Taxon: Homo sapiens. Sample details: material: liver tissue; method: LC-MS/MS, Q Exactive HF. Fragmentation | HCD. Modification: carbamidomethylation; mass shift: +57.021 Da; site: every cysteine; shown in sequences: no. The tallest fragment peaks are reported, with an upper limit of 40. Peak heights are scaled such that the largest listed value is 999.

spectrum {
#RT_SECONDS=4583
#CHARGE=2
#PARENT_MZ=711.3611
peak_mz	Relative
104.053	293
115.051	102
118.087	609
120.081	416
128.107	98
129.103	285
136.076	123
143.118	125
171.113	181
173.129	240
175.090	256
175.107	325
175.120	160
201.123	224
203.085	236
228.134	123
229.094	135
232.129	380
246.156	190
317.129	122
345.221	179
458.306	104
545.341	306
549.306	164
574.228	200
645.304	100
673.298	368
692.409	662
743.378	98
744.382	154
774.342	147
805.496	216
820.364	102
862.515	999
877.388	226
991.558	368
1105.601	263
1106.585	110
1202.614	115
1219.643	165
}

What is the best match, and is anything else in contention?
  MANNEGLFSLVAR (confidence 0.99)

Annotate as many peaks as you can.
{"862.515": "y8", "692.409": "y6", "120.081": "F immonium", "991.558": "y9", "545.341": "y5", "104.053": "M immonium", "1105.601": "y10", "175.090": "a2", "173.129": "int SL-CO", "203.085": "b2", "877.388": "b8", "201.123": "int SL", "805.496": "y7", "246.156": "y2", "171.113": "int GL", "345.221": "y3", "1219.643": "y11", "175.120": "y1", "229.094": "int NN", "143.118": "int GL-CO", "317.129": "b3", "1202.614": "y11-NH3", "458.306": "y4"}

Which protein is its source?
Nicotinamide N-methyltransferase (NNMT, P40261), residues 246 to 258.